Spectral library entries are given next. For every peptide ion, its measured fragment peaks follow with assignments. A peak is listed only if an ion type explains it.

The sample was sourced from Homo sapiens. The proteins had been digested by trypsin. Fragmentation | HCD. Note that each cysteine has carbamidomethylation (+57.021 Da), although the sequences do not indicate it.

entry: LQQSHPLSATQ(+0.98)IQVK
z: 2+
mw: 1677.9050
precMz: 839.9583
masses: [101.07, 110.07, 129.10, 130.09, 147.11, 225.12, 242.15, 246.18, 272.16, 356.23, 357.21, 369.21, 370.21, 374.24, 487.32, 566.31, 576.29, 587.80, 594.30, 596.80, 599.31, 717.42, 1085.62, 1174.59, 1192.60, 1305.69]
heights: [4575, 6694, 4419, 2690, 7637, 2283, 8667, 6016, 1577, 2603, 2269, 4514, 1545, 2118, 3140, 5513, 1765, 1743, 3020, 1143, 1558, 1124, 10000, 1177, 5454, 2820]
label: ["imm Q", "imm H", "y1-H2O", "y1-NH3", "y1", "b2-NH3", "b2", "y2", "int(LSA)", "y3-H2O", "y3-NH3", "int(PLSA)", "b3", "y3", "y4", "a5", "b5-H2O", "b11-H2O²⁺", "b5", "b11²⁺", "int(PLSATQ(+0.98))", "y6", "y10", "b11-H2O", "b11", "b12"]
P(correct): 0.99

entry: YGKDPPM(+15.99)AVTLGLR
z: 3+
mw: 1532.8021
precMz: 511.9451
masses: [136.08, 143.12, 158.09, 171.11, 175.12, 186.13, 221.09, 272.16, 301.15, 328.20, 329.66, 345.23, 403.18, 438.70, 446.21, 458.31, 464.22, 487.28, 490.61, 503.81, 535.81, 559.36, 561.27, 623.81, 658.43, 680.35, 685.89, 729.47, 805.37, 876.39, 909.56, 1006.60]
heights: [5107, 254, 341, 247, 1622, 247, 463, 284, 421, 425, 1450, 2542, 1437, 1071, 327, 2598, 1097, 406, 384, 1377, 1578, 10000, 862, 711, 2964, 253, 379, 3174, 311, 1107, 269, 299]
label: ["imm Y", "int(AV-CO)", "y1-NH3", "int(AV)", "y1", "int(GK)", "b2", "int(AVT)", "int(GKD)", "y3-NH3", "b6²⁺", "y3", "b7²⁺", "b8²⁺", "b4-H2O", "y4", "b4", "y9²⁺", "p-CH4SO³⁺", "y10-CH4SO²⁺", "y10²⁺", "y5", "b5", "b12²⁺", "y6", "b13²⁺", "y13²⁺", "y7", "b7", "b8", "y9-CH4SO", "y10-CH4SO"]
P(correct): 0.99

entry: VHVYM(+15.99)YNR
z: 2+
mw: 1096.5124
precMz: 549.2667
masses: [110.07, 136.08, 158.09, 175.12, 209.14, 237.14, 272.14, 289.16, 318.19, 336.21, 435.20, 452.23, 467.73, 491.22, 499.27, 499.73, 517.27, 535.27, 540.26, 599.27, 646.31, 698.33, 745.31, 762.33, 797.40, 861.40, 934.46]
heights: [2063, 170, 117, 489, 3123, 10000, 245, 152, 189, 2678, 185, 437, 1869, 136, 109, 3455, 593, 649, 104, 606, 108, 4712, 125, 4050, 6968, 5615, 241]
label: ["imm H", "imm Y", "y1-NH3", "y1", "a2", "b2", "y2-NH3", "y2", "b3-H2O", "b3", "y3-NH3", "y3", "y7-CH4SO²⁺", "y7-NH3²⁺", "b4", "y7²⁺", "p-CH4SO²⁺", "y4-CH4SO", "p-H2O²⁺", "y4", "b5", "y5-CH4SO", "y5-NH3", "y5", "y6-CH4SO", "y6", "y7-CH4SO"]
P(correct): 0.99

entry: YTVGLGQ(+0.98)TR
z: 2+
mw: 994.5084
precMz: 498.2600
masses: [112.09, 129.10, 136.08, 143.12, 157.10, 158.09, 171.11, 173.13, 175.12, 183.11, 201.12, 228.13, 237.12, 247.11, 258.14, 259.14, 265.12, 276.17, 346.18, 421.21, 462.23, 489.25, 575.31, 615.31, 632.34, 714.37, 731.40, 832.45]
heights: [318, 1309, 9243, 406, 554, 481, 326, 1491, 3391, 303, 734, 344, 6701, 5170, 573, 387, 3540, 2619, 1017, 332, 3845, 319, 1746, 411, 10000, 291, 8751, 2165]
label: ["imm R-NH3", "int(VG-CO)", "imm Y", "int(GL-CO)", "int(VG)", "y1-NH3", "int(GL)", "int(TV-CO)", "y1", "int(TV-H2O)", "int(TV)", "int(GLG)", "a2", "b2-H2O", "int(TVG)", "y2-NH3", "b2", "y2", "b3-H2O", "b4", "y4", "p-H2O²⁺", "y5", "y6-NH3", "y6", "y7-NH3", "y7", "y8"]
P(correct): 0.99

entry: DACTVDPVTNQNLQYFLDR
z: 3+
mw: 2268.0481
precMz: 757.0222
masses: [101.07, 120.08, 133.04, 136.08, 159.08, 169.13, 173.13, 175.12, 187.07, 197.13, 201.12, 213.09, 216.10, 228.13, 243.11, 290.15, 312.16, 347.10, 403.23, 412.22, 413.20, 430.14, 448.15, 476.18, 529.21, 540.28, 550.30, 713.36, 795.90, 824.40, 841.42, 954.51, 1051.52, 1068.55, 1196.61, 1310.64, 1394.67, 1411.70]
heights: [3701, 9365, 8286, 6396, 5171, 3987, 8677, 9663, 5381, 2673, 6235, 1978, 1466, 1498, 1951, 2976, 2366, 4312, 3027, 1522, 1447, 2908, 1589, 2408, 2654, 1516, 5732, 10000, 1497, 2402, 9404, 5322, 1517, 6514, 2346, 3059, 1949, 4275]
label: ["imm Q", "imm F", "imm C(cam)", "imm Y", "a2", "int(PV-CO)", "int(TV-CO)", "y1", "b2", "int(PV)", "int(TV)", "int(DP)", "int(TN)", "int(NL)", "int(NQ)", "y2", "int(VDP)", "b3", "y3", "int(PVTN)", "int(TVDP)", "b4-H2O", "b4", "int(CTVD)", "b5-H2O", "int(PVTNQ)", "y4", "y5", "y13-NH3²⁺", "y6-NH3", "y6", "y7", "y8-NH3", "y8", "y9", "y10", "y11-NH3", "y11"]
P(correct): 0.99

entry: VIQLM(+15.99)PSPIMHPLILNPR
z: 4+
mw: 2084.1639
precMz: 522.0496
masses: [110.07, 157.10, 167.08, 183.15, 185.09, 185.17, 211.14, 213.16, 214.16, 235.12, 241.11, 242.15, 255.15, 261.13, 269.11, 272.17, 324.23, 325.19, 341.22, 342.18, 355.24, 382.19, 386.22, 389.19, 411.76, 426.31, 454.30, 479.25, 480.29, 499.30, 601.34, 612.38, 650.88, 725.47, 742.93, 822.52, 959.58, 1090.62]
heights: [1893, 2954, 237, 1989, 635, 6406, 2373, 2117, 303, 311, 952, 1824, 458, 646, 1373, 600, 320, 575, 4163, 550, 260, 265, 329, 1355, 1104, 302, 1746, 1227, 851, 1011, 533, 1947, 3098, 791, 223, 10000, 1835, 1147]
label: ["imm H", "int(PS-CO)", "int(PS-H2O)", "int(PI-CO)", "int(PS)", "a2", "int(PI)", "b2", "int(IQ-CO)", "int(HP)", "int(MH-CO)", "int(IQ)", "y2-NH3", "int(LM(+15.99))", "int(MH)", "y2", "int(PLI)", "int(LNP)", "b3", "int(PIM)", "int(IQL)", "int(IMH)", "y3", "int(QLM(+15.99))", "y7²⁺", "a4", "b4", "int(PIMH)", "y8²⁺", "y4", "b5", "y5", "y11²⁺", "y6", "y13²⁺", "y7", "y8", "y9"]
P(correct): 0.99